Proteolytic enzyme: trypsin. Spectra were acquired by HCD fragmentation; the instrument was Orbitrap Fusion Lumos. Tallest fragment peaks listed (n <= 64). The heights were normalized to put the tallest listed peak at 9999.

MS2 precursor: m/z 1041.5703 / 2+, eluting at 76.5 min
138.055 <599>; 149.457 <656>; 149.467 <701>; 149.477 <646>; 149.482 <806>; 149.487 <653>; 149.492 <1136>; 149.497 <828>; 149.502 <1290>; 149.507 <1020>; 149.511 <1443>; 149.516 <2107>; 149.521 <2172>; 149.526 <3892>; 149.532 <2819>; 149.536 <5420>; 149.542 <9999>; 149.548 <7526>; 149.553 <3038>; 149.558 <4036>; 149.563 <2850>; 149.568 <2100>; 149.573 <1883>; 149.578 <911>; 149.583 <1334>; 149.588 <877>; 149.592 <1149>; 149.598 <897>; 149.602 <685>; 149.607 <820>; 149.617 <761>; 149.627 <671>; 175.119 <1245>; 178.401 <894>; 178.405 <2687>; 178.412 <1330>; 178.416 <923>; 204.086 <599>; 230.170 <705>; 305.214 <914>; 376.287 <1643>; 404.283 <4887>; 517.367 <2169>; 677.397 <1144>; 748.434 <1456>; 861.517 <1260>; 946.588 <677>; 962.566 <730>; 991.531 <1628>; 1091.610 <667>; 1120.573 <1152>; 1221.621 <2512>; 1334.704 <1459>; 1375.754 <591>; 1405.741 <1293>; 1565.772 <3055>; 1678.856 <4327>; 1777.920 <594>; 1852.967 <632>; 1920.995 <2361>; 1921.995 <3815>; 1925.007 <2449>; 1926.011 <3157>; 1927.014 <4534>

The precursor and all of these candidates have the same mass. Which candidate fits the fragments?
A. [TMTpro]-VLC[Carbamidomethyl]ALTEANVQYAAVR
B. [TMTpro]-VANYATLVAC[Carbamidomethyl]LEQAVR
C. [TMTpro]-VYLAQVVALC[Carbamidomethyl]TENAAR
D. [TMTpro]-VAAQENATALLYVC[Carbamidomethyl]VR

The peptide is [TMTpro]-VLC[Carbamidomethyl]ALTEANVQYAAVR (A). Ion types: b and y; matched: 16 for A, 3 for B, 3 for C and 3 for D.

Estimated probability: 0.99
Identified fragments: 175.119 y1, 305.214 intact tag, 376.287 a1, 404.283 b1, 517.367 b2, 677.397 b3, 748.434 b4, 861.517 b5, 962.566 b6, 991.531 y9, 1091.610 b7, 1120.573 y10, 1221.621 y11, 1334.704 y12, 1375.754 b10, 1405.741 y13, 1565.772 y14, 1678.856 y15